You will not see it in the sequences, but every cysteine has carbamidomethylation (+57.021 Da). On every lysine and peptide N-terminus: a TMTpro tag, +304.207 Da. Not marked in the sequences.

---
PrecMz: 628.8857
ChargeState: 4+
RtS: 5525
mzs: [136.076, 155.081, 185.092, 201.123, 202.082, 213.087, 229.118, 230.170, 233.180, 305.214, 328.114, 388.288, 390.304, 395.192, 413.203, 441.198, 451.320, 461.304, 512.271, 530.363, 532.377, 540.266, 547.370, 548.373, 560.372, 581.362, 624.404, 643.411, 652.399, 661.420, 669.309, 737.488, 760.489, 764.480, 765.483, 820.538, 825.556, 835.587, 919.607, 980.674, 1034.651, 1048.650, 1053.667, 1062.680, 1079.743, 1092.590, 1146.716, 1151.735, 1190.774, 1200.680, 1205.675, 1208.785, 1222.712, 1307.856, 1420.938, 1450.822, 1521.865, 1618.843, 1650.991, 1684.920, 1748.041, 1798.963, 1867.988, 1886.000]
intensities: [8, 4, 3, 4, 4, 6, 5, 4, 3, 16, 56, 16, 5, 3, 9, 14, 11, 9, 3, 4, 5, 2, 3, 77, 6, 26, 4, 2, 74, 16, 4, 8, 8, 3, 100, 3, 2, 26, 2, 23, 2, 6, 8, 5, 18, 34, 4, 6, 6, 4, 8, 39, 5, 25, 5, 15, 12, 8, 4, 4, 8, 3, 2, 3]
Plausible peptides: {"IYALPDDLVEVKPK": 0.99}
Mods: only the fixed ones
Elemental formula: C99[13C]21H197N19[15N]6O31
Theoretical neutral mass: 2511.5134 Da
Precursor error: +0.1 ppm
Matched intensity: 77%
Bonds covered: 11 of 13
Neutral mass: 2511.514 Da
Stretches of unproven order: I1-Y2
Fragment assignments:
451.32	y1
548.37	y2
980.67	y3
1079.74	y4
1208.79	y5
1307.86	y6
1420.94	y7
1650.99	y9
1748.04	y10
581.36	b2
652.40	b3
765.48	b4
1092.59	b7
1205.68	b8
530.36	y2-H2O
1190.77	y5-H2O
390.30	a1
624.40	a3
737.49	a4
185.09	int. PD-CO
201.12	int. DL-CO
213.09	int. PD
229.12	int. DL
328.11	int. PDD
441.20	int. LPDD
532.38	int. VK
540.27	int. PDDLV
643.41	int. EVK-H2O
661.42	int. EVK
669.31	int. PDDLVE
760.49	int. VEVK
136.08	Y immonium
305.21	tag ion

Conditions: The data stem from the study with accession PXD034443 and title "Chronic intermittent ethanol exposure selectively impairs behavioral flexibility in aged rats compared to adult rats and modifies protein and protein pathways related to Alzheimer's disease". Sample source (organism): Rattus norvegicus. Sample conditions: material: hippocampus; time: young adult (8 weeks old at start); tmt mix: ethanol gavage and water gavage rats; fraction: 9. Proteolytic enzyme: trypsin. Tandem mass spectra were obtained on Q Exactive HF.